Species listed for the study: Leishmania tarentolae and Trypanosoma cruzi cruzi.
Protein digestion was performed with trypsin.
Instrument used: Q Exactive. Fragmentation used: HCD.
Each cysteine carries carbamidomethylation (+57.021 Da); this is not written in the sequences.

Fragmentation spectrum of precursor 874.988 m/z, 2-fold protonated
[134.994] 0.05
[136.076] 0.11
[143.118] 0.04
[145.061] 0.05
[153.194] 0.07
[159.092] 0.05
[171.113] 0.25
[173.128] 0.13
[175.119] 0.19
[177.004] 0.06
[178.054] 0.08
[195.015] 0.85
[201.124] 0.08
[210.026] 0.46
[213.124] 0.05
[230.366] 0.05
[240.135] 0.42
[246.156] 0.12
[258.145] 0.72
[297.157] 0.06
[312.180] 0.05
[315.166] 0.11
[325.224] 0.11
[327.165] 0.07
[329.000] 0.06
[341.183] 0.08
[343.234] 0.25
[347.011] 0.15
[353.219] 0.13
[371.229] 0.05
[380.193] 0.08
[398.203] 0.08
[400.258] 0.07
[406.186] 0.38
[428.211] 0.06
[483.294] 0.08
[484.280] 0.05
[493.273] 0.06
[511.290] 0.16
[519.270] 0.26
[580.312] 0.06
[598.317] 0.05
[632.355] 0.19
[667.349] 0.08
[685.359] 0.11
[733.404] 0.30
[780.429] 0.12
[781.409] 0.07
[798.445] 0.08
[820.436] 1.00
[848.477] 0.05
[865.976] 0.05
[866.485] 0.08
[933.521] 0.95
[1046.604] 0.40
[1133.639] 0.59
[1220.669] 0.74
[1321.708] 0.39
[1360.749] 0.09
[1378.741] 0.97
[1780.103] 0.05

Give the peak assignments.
[(143.118, "a2"), (145.061, "int. GS"), (171.113, "b2"), (173.128, "int. SL-CO"), (175.119, "y1"), (201.124, "int. SL"), (240.135, "b3-H2O"), (246.156, "y2"), (258.145, "b3"), (315.166, "int. GSLG"), (343.234, "a4"), (353.219, "b4-H2O"), (371.229, "b4"), (406.186, "y3"), (511.290, "b6-H2O"), (519.270, "y4"), (598.317, "b7-H2O"), (632.355, "y5"), (685.359, "b8-H2O"), (733.404, "y6"), (820.436, "y7"), (865.976, "precursor-H2O^2"), (866.485, "precursor-H2O^2 isotope"), (933.521, "y8"), (1046.604, "y9"), (1133.639, "y10"), (1220.669, "y11"), (1321.708, "y12"), (1378.741, "y13")]

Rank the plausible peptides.
LGSLGTSSLLSTLLCAR (prob. 90%)